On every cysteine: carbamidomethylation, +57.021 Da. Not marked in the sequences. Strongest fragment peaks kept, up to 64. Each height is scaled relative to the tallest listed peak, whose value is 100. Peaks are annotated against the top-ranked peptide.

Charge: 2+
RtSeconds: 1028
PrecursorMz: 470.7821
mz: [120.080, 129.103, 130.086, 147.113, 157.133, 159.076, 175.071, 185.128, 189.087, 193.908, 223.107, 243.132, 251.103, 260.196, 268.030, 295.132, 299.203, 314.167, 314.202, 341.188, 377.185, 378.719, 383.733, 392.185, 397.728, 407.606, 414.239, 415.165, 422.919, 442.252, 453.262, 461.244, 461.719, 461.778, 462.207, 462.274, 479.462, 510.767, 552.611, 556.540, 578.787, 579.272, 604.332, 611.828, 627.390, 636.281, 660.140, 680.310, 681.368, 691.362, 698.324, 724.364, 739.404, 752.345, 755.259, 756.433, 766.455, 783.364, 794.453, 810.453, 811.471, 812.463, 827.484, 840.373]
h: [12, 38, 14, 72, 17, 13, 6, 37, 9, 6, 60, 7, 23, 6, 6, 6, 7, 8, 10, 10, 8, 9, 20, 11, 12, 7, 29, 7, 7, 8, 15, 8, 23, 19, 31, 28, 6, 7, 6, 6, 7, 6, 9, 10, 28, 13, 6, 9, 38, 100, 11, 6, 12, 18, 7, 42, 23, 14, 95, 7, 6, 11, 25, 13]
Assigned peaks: 147.11 = y1 +K | 260.20 = y2 +I | 627.39 = y5 +RPN | 314.20 = y5^2 | 756.43 = y6 +E | 378.72 = y6^2 | 827.48 = y7 +A | 414.24 = y7^2 | 185.13 = b2 +LA | 314.17 = b3 +E | 681.37 = b6 +RPN | 341.19 = b6^2 | 794.45 = b7 +I | 397.73 = b7^2 | 129.10 = y1-18 | 130.09 = y1-17 | 739.40 = y6-17 | 810.45 = y7-17 | 157.13 = a2 | 766.46 = a7 | 461.78 = precursor-18^2 | 462.27 = precursor-17^2
Putative peptide: LAERPNIK
Chance of being right: 0.95
Other contenders: none close
Elemental formula: C41H73N13O12
Mass error: -0.5 ppm
Matched intensity: 50%
Cleavages seen: 5 of 7
Neutral mass: 939.550 Da

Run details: The sample: run type: standard. Fragmentation | HCD. Origin: chemical peptide synthesis.